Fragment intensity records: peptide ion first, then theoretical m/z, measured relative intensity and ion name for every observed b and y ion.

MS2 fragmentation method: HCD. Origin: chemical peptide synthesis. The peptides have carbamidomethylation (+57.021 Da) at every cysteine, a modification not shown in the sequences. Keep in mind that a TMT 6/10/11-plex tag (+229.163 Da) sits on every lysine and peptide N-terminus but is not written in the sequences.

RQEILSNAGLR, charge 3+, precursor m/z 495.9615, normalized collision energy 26
175.119 64 y1
193.639 10 b1^2
257.669 14 b2^2
265.656 2 y5^2
288.203 2 y2
309.172 4 y6^2
322.190 100 b3^2
345.224 13 y3
365.714 5 y7^2
378.732 34 b4^2
386.271 6 b1
416.262 17 y4
435.274 41 b5^2
478.790 16 b6^2
530.305 24 y5
535.811 35 b7^2
571.330 20 b8^2
599.841 89 b9^2
617.337 53 y6
643.372 3 b3
656.383 47 b10^2
730.421 31 y7
843.505 20 y8
869.541 2 b5
972.547 4 y9
1100.606 2 y10
1198.674 4 b9

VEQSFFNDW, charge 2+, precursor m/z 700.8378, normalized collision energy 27
205.097 21 y1
320.124 27 y2
329.239 3 b1
434.167 7 y3
458.281 6 b2
581.235 5 y4
586.340 15 b3
673.372 38 b4
820.440 100 b5
967.509 56 b6
1081.552 40 b7
1196.578 63 b8

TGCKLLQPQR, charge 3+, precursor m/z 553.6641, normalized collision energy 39
175.119 68 y1
331.218 10 b1
388.239 2 b2
400.230 32 y3
453.268 39 b4^2
509.810 59 b5^2
528.289 10 y4
556.361 5 y7^2
566.352 71 b6^2
630.381 100 b7^2
636.376 5 y8^2
641.373 12 y5
664.887 22 y9^2
678.907 2 b8^2
742.937 22 b9^2
754.457 7 y6

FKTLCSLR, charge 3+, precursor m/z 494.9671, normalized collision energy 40
175.119 100 y1
288.203 8 y2
367.752 15 b2^2
375.235 9 y3
377.239 13 b1
418.276 40 b3^2
474.818 45 b4^2
535.266 16 y4
553.831 13 y7^2
554.833 54 b5^2
598.349 27 b6^2
648.350 13 y5
734.497 1 b2
749.397 16 y6
835.544 2 b3
1106.655 2 y7

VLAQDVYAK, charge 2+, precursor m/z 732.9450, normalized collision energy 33
329.239 100 b1
376.276 51 y1
442.323 60 b2
447.313 40 y2
513.360 45 b3
610.376 52 y3
641.418 24 b4
709.445 69 y4
756.445 91 b5
824.472 36 y5
855.514 41 b6
952.530 33 y6
1018.577 30 b7
1023.567 56 y7
1089.614 25 b8
1136.651 71 y8

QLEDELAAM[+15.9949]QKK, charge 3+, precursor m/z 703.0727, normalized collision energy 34
358.229 100 b1
376.276 75 y1
431.300 50 y3^2
471.313 50 b2
696.918 50 y8^2
715.382 100 b4
844.425 50 b5
875.495 25 y11^2
957.509 25 b6
1028.546 25 b7